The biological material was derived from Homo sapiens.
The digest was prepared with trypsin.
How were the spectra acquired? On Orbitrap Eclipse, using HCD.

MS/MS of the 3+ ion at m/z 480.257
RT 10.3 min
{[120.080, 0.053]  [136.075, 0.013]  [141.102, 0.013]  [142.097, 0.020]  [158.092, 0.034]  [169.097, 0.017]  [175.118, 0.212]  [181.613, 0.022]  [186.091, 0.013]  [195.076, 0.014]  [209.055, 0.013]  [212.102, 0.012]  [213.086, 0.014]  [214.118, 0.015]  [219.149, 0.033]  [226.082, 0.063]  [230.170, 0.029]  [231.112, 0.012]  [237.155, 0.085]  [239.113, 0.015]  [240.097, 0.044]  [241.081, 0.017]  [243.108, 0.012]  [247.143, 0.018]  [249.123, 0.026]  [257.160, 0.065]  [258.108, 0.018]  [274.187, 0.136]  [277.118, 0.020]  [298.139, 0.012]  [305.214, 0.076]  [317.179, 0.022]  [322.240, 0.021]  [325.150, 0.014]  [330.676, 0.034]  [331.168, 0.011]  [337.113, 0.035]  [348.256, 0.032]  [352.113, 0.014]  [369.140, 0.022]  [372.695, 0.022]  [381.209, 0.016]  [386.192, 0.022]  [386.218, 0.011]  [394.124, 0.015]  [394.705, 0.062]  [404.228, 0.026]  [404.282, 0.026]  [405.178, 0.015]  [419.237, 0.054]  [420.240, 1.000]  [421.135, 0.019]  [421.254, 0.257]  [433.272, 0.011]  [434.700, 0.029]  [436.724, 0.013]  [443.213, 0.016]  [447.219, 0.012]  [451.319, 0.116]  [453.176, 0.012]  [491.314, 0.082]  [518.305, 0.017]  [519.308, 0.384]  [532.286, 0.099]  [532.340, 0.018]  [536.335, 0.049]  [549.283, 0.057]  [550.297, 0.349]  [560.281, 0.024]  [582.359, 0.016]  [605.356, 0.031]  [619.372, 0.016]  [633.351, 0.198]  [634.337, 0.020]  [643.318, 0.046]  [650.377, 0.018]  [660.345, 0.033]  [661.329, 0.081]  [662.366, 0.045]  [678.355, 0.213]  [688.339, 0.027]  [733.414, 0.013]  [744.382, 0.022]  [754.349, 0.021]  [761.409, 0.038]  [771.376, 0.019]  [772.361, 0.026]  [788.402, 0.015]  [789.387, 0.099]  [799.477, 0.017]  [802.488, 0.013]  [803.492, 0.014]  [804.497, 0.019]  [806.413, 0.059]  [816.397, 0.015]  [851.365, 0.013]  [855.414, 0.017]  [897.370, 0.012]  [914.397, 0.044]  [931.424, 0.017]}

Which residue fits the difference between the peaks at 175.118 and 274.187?
Gap: 99.069 | Match: valine (V) | Residue mass: 99.068

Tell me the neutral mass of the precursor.
With 1.00728 as the proton mass, (m/z − 1.00728) × 3 = 1437.749 Da.

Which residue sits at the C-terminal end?
Residue: arginine (R).

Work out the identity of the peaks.
175.12 → y_1
274.19 → y_2
421.25 → y_3
550.30 → y_4
678.36 → y_5
806.41 → y_6
420.24 → b_1
519.31 → b_2
633.35 → b_3
761.41 → b_4
158.09 → y_1-NH3
257.16 → y_2-NH3
404.23 → y_3-NH3
532.29 → y_4-H2O
660.35 → y_5-H2O
661.33 → y_5-NH3
330.68 → y_5-H2O++
331.17 → y_5-NH3++
788.40 → y_6-H2O
789.39 → y_6-NH3
394.71 → y_6-H2O++
744.38 → b_4-NH3
491.31 → a_2
605.36 → a_3
733.41 → a_4
214.12 → internal VN
219.15 → internal FV-CO
240.10 → internal QE-H2O
243.11 → internal NQ
247.14 → internal FV
249.12 → internal EF-CO
258.11 → internal QE
277.12 → internal EF
405.18 → internal QEF
120.08 → imm(F)
305.21 → cleaved tag

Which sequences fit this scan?
[TMTpro]-DVNQQEFVR (confidence 0.99)

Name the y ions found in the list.
y1, y2, y3, y4, y5 and y6.

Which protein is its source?
Small ribosomal subunit protein eS19 (RPS19, P39019), residues 8 to 16.

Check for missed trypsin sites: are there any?
Missed cleavages: none.